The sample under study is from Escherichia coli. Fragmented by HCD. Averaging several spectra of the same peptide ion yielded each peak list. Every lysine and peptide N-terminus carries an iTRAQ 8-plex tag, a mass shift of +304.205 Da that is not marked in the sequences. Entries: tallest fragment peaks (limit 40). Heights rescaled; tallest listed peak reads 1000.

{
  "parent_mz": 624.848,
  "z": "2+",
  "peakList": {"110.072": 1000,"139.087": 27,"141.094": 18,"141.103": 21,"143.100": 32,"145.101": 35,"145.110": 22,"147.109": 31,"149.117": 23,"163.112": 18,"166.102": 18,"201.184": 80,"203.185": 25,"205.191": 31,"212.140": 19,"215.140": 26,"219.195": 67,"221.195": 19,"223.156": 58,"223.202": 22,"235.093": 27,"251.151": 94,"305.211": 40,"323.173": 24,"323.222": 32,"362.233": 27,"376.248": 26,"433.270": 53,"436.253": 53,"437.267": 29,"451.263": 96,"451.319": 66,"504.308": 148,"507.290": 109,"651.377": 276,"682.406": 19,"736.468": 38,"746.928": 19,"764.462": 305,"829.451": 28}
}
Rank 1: GAAFLHLTD
Match confidence: 99%
Modified residues: only the fixed ones; Molecular formula: C50[13C]7H89N14[15N]O16; Share of listed intensity explained: 71%; Cleavages seen: 7 of 8; From protein: N-acetyl-D-glucosamine kinase (nagK, P75959); Protein positions: 295-303; Species: Escherichia coli; Residues whose order the peaks leave open: T8-D9
Identified fragments: H immonium at 110.072; int(LT) at 215.140; int(LH-CO) at 223.156; y2 at 235.093; int(LH) at 251.151; tag ion at 305.211; b1 at 362.233; b2 at 433.270; b6^2+ at 451.263; b3 at 504.308; b4 at 651.377; a5 at 736.468; b5 at 764.462